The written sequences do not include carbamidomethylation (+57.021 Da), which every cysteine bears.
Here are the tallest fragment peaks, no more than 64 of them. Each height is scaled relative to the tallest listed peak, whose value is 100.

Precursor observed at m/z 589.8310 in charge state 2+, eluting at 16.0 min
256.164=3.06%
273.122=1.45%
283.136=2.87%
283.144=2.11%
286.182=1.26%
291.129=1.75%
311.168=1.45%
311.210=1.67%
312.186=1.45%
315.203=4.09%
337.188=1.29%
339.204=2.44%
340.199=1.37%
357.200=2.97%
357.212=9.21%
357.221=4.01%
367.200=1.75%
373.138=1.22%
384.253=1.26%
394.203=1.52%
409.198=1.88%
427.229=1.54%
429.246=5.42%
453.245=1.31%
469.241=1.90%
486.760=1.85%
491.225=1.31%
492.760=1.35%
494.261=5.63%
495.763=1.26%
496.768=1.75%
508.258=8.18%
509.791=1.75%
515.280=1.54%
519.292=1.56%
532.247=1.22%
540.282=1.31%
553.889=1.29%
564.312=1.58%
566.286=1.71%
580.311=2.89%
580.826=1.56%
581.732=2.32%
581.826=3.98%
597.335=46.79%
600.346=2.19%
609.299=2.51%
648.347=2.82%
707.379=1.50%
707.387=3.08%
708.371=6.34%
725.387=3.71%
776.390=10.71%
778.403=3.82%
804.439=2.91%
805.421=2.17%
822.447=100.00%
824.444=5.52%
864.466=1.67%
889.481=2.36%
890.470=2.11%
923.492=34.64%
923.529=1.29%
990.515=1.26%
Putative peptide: AAITPQPANPAK
Estimated confidence: confident
Alternatives: none
Elemental formula: C52H87N15O16 | Calculated mass: 1177.6455 Da | Error: +1.6 ppm | Share of listed intensity explained: 67% | Backbone bonds with an ion: 6 of 11 | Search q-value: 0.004 | Taxon: Brucella abortus | Neutral mass: 1177.647 Da
Peak assignments:
y3	315.203
y4	429.246
y6	597.335
y7	725.387
y8	822.447
y9	923.492
b3	256.164
b4	357.212
b9	864.466
y6-17	580.311
y7-17	708.371
y8-17	805.421
y9-18(2+)	453.245
y10-18(2+)	509.791
b4-18	339.204
b6-18	564.312
prec-18(2+)	580.826

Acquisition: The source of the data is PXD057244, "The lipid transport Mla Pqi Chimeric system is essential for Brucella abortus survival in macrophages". Sample from Brucella abortus. Sample details: material: cell lysate; extract: Strep-tag affinity pull-down of MpcA (MagStrep XT beads). Digestion enzyme: trypsin. Source instrument: timsTOF Pro.